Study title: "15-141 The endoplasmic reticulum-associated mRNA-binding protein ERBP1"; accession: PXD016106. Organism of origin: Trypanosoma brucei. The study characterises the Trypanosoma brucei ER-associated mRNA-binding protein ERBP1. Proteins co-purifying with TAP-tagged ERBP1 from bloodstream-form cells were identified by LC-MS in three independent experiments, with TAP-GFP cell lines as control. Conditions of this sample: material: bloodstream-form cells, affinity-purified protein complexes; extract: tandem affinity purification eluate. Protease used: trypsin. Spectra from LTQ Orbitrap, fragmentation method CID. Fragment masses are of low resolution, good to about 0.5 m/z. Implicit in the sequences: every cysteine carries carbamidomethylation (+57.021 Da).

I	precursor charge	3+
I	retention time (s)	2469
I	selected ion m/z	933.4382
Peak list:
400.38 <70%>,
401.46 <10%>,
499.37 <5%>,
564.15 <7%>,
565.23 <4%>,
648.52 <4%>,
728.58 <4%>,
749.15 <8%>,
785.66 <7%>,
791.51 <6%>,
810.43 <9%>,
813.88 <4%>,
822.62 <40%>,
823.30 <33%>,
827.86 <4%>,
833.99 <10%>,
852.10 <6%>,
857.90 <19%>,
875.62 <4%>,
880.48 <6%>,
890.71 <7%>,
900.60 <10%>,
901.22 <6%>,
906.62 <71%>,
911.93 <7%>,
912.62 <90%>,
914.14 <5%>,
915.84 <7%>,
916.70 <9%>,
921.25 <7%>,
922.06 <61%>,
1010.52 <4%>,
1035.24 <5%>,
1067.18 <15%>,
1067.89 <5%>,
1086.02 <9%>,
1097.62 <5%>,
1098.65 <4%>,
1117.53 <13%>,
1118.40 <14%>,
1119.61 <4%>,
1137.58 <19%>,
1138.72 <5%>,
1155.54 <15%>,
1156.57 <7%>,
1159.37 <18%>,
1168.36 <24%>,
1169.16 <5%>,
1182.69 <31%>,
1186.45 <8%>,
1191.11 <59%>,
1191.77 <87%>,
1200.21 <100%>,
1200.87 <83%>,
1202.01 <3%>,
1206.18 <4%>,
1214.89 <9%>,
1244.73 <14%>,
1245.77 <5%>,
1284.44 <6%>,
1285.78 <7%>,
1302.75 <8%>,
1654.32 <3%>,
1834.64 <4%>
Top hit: EVAAGHTNIM[Oxidation]DFPSADEIRVNDPAGR (highly likely, 90%)
PTMs: oxidation on M10 | Matched intensity: 39% | Residues the ladder does not order: N8-D11, P13-E17, I18-R19, V20-D22, P23-R26
Assigned peaks:
1200.21 → b22++
400.38 → y4
1191.11 → b22-H2O++
822.62 → y15++
1137.58 → b11-H2O
857.90 → y24+++
1067.18 → y19++
1155.54 → b11
1117.53 → y20++
833.99 → y23+++
401.46 → y4 M+1
1214.89 → y22++
810.43 → y22+++
1302.75 → b12
749.15 → y14++
1186.45 → y21++
1156.57 → b11 M+1
1285.78 → y24++
890.71 → y25+++
499.37 → y9++
1138.72 → b11-H2O M+1
728.58 → y7